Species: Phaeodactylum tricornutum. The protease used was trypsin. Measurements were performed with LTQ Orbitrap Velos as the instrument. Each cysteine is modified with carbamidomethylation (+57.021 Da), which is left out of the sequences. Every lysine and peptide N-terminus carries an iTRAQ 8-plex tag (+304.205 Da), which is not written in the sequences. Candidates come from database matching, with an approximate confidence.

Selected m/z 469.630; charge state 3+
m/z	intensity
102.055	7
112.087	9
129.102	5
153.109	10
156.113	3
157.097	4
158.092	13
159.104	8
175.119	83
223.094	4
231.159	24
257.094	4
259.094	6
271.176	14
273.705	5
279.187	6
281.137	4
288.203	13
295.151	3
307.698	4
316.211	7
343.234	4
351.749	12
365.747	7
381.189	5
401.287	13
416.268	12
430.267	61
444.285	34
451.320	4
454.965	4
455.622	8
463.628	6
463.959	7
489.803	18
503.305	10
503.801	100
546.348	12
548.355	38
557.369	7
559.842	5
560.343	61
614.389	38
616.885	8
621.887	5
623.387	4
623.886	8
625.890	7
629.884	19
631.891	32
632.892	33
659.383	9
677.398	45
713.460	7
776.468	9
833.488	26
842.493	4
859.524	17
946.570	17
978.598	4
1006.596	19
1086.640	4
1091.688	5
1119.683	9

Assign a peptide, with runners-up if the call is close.
RLGVEFLLR
Confidence: 0.99
Other possibilities: none close

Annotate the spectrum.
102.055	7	imm E
112.087	9	imm R-17
129.102	5	int(GV-28)
153.109	10	?
156.113	3	?
157.097	4	int(GV)
158.092	13	y1-17
159.104	8	?
175.119	83	y1
223.094	4	?
231.159	24	b1^2
257.094	4	?
259.094	6	?
271.176	14	y2-17
273.705	5	?
279.187	6	b2-17^2
281.137	4	?
288.203	13	y2
295.151	3	?
307.698	4	b3-17^2
316.211	7	b3^2
343.234	4	?
351.749	12	?
365.747	7	b4^2
381.189	5	?
401.287	13	y3
416.268	12	?
430.267	61	b5^2
444.285	34	?
451.320	4	?
454.965	4	?
455.622	8	?
463.628	6	precursor-18^3
463.959	7	precursor-17^3
489.803	18	?
503.305	10	?
503.801	100	b6^2
546.348	12	?
548.355	38	y4
557.369	7	b2-17
559.842	5	?
560.343	61	b7^2
614.389	38	b3-17
616.885	8	b8^2
621.887	5	?
623.387	4	?
623.886	8	?
625.890	7	?
629.884	19	?
631.891	32	?
632.892	33	?
659.383	9	y5-18
677.398	45	y5
713.460	7	b4-17
776.468	9	y6
833.488	26	y7
842.493	4	b5-17
859.524	17	b5
946.570	17	y8
978.598	4	a6
1006.596	19	b6
1086.640	4	?
1091.688	5	a7
1119.683	9	b7